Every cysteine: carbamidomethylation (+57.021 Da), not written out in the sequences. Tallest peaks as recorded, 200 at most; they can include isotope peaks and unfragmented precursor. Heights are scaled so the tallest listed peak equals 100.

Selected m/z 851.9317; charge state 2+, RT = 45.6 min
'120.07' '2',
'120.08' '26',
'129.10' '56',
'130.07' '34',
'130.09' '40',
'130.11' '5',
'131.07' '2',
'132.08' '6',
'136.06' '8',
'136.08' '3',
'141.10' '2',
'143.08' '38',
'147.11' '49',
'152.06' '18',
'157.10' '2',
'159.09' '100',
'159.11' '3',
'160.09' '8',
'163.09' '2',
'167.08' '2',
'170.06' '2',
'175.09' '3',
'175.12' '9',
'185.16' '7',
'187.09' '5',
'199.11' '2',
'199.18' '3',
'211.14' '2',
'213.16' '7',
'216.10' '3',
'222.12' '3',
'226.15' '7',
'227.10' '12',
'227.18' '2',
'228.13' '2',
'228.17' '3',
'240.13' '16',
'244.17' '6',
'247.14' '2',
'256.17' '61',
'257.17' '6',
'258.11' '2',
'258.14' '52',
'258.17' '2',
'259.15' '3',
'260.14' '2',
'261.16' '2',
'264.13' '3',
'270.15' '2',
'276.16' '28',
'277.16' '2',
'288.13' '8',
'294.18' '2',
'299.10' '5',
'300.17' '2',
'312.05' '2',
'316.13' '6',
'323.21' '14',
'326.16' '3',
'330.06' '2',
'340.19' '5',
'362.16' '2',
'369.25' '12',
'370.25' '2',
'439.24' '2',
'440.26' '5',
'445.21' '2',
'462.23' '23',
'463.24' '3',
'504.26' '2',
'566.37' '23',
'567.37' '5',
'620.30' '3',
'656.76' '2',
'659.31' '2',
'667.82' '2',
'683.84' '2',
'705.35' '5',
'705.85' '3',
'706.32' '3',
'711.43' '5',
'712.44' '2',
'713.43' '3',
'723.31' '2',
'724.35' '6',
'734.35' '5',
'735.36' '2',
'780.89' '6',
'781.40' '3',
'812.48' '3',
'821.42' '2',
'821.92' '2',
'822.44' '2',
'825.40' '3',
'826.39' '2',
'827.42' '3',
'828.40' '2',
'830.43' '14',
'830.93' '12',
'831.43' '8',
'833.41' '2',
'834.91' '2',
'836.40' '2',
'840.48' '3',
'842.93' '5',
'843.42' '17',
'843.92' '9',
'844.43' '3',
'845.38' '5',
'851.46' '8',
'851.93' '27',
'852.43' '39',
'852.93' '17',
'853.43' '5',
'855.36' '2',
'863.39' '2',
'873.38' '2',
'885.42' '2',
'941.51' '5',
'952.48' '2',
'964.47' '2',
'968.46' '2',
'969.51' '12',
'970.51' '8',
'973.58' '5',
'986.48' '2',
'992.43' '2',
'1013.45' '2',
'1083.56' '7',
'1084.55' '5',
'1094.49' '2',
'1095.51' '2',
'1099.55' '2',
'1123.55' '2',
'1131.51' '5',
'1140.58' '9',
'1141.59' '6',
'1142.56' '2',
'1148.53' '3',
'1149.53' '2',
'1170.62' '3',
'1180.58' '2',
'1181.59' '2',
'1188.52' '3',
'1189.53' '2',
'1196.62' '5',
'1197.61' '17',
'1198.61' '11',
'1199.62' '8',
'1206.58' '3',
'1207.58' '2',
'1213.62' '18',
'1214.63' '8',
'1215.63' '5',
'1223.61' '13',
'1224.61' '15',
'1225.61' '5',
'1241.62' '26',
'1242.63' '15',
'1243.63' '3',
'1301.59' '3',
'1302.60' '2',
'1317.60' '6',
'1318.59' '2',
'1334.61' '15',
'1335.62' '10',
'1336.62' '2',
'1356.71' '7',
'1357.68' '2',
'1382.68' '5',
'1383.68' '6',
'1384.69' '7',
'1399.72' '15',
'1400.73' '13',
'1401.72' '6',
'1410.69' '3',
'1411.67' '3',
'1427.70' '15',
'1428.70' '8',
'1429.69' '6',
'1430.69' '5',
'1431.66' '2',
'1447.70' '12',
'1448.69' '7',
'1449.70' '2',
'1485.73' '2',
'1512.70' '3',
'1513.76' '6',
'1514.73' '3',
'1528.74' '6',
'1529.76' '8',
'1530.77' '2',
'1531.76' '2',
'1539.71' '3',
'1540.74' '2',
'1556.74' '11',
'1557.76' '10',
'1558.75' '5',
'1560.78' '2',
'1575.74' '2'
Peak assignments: 147.11 y_1+ +K, 276.16 y_2+ +E, 462.23 y_3+ +W, 620.30 y_5+ +GT, 734.35 y_6+ +N, 863.39 y_7+ +E, 992.43 y_8+ +E, 1148.53 y_9+ +R, 1334.61 y_10+ +W, 667.82 y_10++, 1447.70 y_11+ +I, 724.35 y_11++, 1560.78 y_12+ +I, 780.89 y_12++, 143.08 b_1+ +(carb)-V, 256.17 b_2+ +I, 369.25 b_3+ +I, 711.43 b_5+ +WR, 969.51 b_7+ +EE, 1083.56 b_8+ +N, 1140.58 b_9+ +G, 1241.62 b_10+ +T, 1427.70 b_11+ +W, 1556.74 b_12+ +E, 129.10 y_1-H2O+, 130.09 y_1-NH3+, 258.14 y_2-H2O+, 445.21 y_3-NH3+, 845.38 y_7-H2O+, 1131.51 y_9-NH3+, 1317.60 y_10-NH3+, 952.48 b_7-NH3+, 1123.55 b_9-NH3+, 1223.61 b_10-H2O+, 1410.69 b_11-NH3+, 705.35 b_11-H2O++, 1539.71 b_12-NH3+, 228.17 a_2+, 1399.72 a_11+, 1528.74 a_12+, 842.93 prec-H2O++, 843.42 prec-NH3++, 851.93 prec++, 199.18 II-CO internal, 227.18 II internal, 260.14 TW-CO internal, 288.13 TW internal, 300.17 IW internal, 316.13 WE internal, 159.09 imm. W, 130.11 y_1-H2O+ M+1, 160.09 imm. W M+1, 257.17 b_2+ M+1, 258.17 b_2+ M+2, 259.15 y_2-H2O+ M+1, 277.16 y_2+ M+1, 370.25 b_3+ M+1, 463.24 y_3+ M+1, 705.85 b_11-H2O++ M+1, 712.44 b_5+ M+1, 781.40 y_12++ M+1, 843.92 prec-NH3++ M+1, 852.43 prec++ M+1, 852.93 prec++ M+2, 853.43 prec++ M+3, 970.51 b_7+ M+1, 1084.55 b_8+ M+1, 1141.59 b_9+ M+1, 1149.53 y_9+ M+1, 1224.61 b_10-H2O+ M+1, 1225.61 b_10-H2O+ M+2, 1242.63 b_10+ M+1, 1243.63 b_10+ M+2, 1335.62 y_10+ M+1, 1336.62 y_10+ M+2, 1428.70 b_11+ M+1, 1429.69 b_11+ M+2, 1430.69 b_11+ M+3
Match: (carb)-VIIWREENGTWEK, probability 0.99
Mods: carbamylation on the N-terminus | Elemental formula: C77H115N21O23 | Theoretical neutral mass: 1701.8475 Da | Precursor mass error: +0.8 ppm | Cleavages seen: 12 of 12 | From protein: Protein SEC13 homolog (SEC13, P55735) | Protein's organism: Homo sapiens | Observed mass: 1701.849 Da

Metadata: The sample originates from Homo sapiens. Sample details: material: lung tissue; clinical group: lung squamous cell carcinoma tumor; method: label-free LC-MS/MS, Q Exactive, basic reversed-phase fractionation; fraction: bRPLC fraction 05. Enzyme used for proteolysis: trypsin. Fragmentation method: HCD.